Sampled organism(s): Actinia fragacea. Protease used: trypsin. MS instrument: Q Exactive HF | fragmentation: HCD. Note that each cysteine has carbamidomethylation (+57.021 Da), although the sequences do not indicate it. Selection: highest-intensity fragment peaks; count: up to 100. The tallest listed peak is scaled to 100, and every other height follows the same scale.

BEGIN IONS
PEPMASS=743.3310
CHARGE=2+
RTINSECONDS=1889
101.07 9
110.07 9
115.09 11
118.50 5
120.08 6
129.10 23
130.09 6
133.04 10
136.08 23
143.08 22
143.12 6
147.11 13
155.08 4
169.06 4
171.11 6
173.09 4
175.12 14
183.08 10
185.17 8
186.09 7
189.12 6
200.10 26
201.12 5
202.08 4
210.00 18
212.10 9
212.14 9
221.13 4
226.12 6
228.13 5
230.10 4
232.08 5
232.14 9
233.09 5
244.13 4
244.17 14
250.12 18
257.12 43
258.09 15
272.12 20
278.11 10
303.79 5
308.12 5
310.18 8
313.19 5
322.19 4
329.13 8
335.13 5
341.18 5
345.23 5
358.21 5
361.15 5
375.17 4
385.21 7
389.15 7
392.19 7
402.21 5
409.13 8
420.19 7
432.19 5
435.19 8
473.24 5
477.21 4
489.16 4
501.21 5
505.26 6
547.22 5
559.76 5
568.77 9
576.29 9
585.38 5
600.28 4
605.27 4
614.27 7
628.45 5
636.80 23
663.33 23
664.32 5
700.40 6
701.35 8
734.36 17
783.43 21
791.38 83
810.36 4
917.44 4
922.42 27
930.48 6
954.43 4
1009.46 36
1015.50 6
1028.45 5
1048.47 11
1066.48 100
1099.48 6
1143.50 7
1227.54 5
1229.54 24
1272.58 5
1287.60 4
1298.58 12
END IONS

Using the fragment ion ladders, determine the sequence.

With a charge of 2+, the precursor at m/z 743.3310 amounts to 1484.647 Da as a neutral molecule.

y series (read from the C-terminus; start 19.018, water plus a proton):
y1 175.12: +156.10 = R
y2 232.14: +57.02 = G
y3 345.23: +113.09 = L/I
y4 505.26: +160.03 = C(+57.02)
y5 576.29: +71.03 = A
y6 663.33: +87.04 = S
y7 734.36: +71.03 = A
y8 791.38: +57.02 = G
y9 922.42: +131.04 = M
y10 1009.46: +87.04 = S
y11 1066.48: +57.02 = G
y12 1229.54: +163.06 = Y
Interval from the last y ion to the full peptide (MH+): 256.11 = maybe Q + Q

b ladder as read from the N-terminus, with a proton (1.007) as the base:
b2 143.08: +142.07 = maybe A + A
b3 257.12: +114.04 = N
b4 420.19: +163.07 = Y
b5 477.21: +57.02 = G

These steps get as far as <142.07>NYGSMGASACLGR, leaving the gaps open. L = Leu or Ile.

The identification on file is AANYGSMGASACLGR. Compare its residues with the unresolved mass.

142.07 Da is AA, whose residues add up to 142.074.
The whole peptide comes to 1484.650 Da, against 1484.647 measured.

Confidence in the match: near certain
Ion assignments: {"a2": 115.09, "Imm-C(cam)": 133.04, "Imm-Y": 136.08, "b2": 143.08, "int(LG-CO)": 143.12, "int(LG)": 171.11, "y1": 175.12, "int(AN)": 186.09, "int(AC)": 232.08, "y2": 232.14, "int(NY-CO)": 250.12, "b3": 257.12, "int(NY)": 278.11, "int(YGS)": 308.12, "int(NYG)": 335.13, "y3": 345.23, "a4": 392.19, "b4": 420.19, "int(SACL)": 432.19, "b5": 477.21, "y4": 505.26, "b6-NH3": 547.22, "y5": 576.29, "y6": 663.33, "y7": 734.36, "y8": 791.38, "y9": 922.42, "y10": 1009.46, "y11-H2O": 1048.47, "y11": 1066.48, "y12": 1229.54}